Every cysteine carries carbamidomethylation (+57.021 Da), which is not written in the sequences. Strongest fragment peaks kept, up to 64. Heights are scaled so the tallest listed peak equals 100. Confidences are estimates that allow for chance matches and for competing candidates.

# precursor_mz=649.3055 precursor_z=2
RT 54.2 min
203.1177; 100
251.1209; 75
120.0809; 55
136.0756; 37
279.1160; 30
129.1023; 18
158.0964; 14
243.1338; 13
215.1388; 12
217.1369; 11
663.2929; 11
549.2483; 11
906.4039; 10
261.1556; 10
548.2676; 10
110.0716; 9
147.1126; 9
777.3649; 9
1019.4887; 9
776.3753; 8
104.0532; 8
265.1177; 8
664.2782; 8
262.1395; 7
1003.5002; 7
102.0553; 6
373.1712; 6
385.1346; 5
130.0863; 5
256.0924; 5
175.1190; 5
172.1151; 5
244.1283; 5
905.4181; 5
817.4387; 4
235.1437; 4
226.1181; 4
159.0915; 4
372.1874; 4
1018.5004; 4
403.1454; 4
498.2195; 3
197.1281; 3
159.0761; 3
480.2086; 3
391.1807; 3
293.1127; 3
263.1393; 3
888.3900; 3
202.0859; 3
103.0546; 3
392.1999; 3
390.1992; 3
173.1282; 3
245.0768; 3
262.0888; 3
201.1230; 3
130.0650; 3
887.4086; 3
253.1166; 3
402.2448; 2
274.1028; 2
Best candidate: FMIELDGTEN[Deamidated]K
Est. probability: 45%
Also possible: FMIELDGTENK with an M+1 precursor (confidence 25%)
Precursor neutral mass: 1296.596 Da
Ion assignments (best match):
203.1177; 100 = none
251.1209; 75 = a2
120.0809; 55 = immonium F
136.0756; 37 = none
279.1160; 30 = b2
129.1023; 18 = y1-H2O
158.0964; 14 = none
243.1338; 13 = none
215.1388; 12 = none
217.1369; 11 = none
663.2929; 11 = none
549.2483; 11 = y5
906.4039; 10 = y8
261.1556; 10 = none
548.2676; 10 = none
110.0716; 9 = none
147.1126; 9 = y1
777.3649; 9 = y7
1019.4887; 9 = y9
776.3753; 8 = none
104.0532; 8 = immonium M
265.1177; 8 = none
664.2782; 8 = y6
262.1395; 7 = y2
1003.5002; 7 = none
102.0553; 6 = immonium E
373.1712; 6 = y3-H2O
385.1346; 5 = none
130.0863; 5 = y1-NH3
256.0924; 5 = internal-DGT-H2O
175.1190; 5 = none
172.1151; 5 = none
244.1283; 5 = y2-H2O
905.4181; 5 = none
817.4387; 4 = none
235.1437; 4 = none
226.1181; 4 = none
159.0915; 4 = none
372.1874; 4 = none
1018.5004; 4 = none
403.1454; 4 = internal-DGTE
498.2195; 3 = none
197.1281; 3 = none
159.0761; 3 = none
480.2086; 3 = none
391.1807; 3 = y3
293.1127; 3 = none
263.1393; 3 = none
888.3900; 3 = y8-H2O
202.0859; 3 = none
103.0546; 3 = none
392.1999; 3 = b3
390.1992; 3 = none
173.1282; 3 = none
245.0768; 3 = none
262.0888; 3 = none
201.1230; 3 = none
130.0650; 3 = none
887.4086; 3 = none
253.1166; 3 = none
402.2448; 2 = none
274.1028; 2 = internal-DGT

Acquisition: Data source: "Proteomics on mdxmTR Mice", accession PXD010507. This one is from Mus musculus. Muscle homogenised in ammonium bicarbonate, desalted, RapiGest denaturation, TCEP reduction, iodoacetamide alkylation, overnight trypsin digestion; nano-LC (Ultimate 3000, 120 min) on Q Exactive, DDA top-10, HCD NCE 30. Conditions of this sample: strain: mdxmTR; material: skeletal muscle. The peptides result from digestion with trypsin. What were the spectra measured on? Q Exactive.